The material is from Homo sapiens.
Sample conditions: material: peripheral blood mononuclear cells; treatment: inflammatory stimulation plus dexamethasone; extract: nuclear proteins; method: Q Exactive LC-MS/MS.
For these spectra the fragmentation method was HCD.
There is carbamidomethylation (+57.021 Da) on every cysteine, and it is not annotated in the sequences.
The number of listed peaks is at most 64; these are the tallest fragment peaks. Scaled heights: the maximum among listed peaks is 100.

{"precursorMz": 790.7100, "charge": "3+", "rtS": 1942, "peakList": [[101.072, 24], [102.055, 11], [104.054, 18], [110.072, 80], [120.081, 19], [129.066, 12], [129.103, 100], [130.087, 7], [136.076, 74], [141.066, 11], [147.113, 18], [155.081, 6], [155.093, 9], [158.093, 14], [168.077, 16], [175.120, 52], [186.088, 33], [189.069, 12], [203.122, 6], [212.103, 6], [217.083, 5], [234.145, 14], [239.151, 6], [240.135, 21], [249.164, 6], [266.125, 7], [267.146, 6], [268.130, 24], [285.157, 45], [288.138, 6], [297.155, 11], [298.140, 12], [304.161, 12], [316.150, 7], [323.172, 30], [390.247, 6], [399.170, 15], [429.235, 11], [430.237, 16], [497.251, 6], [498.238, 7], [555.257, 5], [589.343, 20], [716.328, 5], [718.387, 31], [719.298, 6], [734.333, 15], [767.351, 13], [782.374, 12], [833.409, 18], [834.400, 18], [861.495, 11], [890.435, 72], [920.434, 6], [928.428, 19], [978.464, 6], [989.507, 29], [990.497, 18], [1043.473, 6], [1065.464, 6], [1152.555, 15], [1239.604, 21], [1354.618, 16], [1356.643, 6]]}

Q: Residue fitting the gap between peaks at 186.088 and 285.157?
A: Measured gap 99.069 versus residue mass 99.068: a match to valine (V).

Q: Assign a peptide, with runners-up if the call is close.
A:
#1 QGVMVGMGQKDSYVGDEAQSKR | 0.99

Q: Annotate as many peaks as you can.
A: a(1) 101.072, E immonium 102.055, M immonium 104.054, Y immonium 136.076, a(2) 158.093, b(2)-18 168.077, y(1) 175.120, b(2) 186.088, internal GM 189.069, b(3)-18 267.146, b(3)-17 268.130, b(3) 285.157, internal GVM 288.138, y(3) 390.247, b(4)-17 399.170, b(5)-18 497.251, b(5)-17 498.238, b(6)-17 555.257, y(5) 589.343, y(6) 718.387, y(7) 833.409, y(15)(2+) 834.400, y(8) 890.435, y(17)(2+) 928.428, y(9) 989.507, y(19)(2+) 1043.473, y(10) 1152.555, y(11) 1239.604, y(12) 1354.618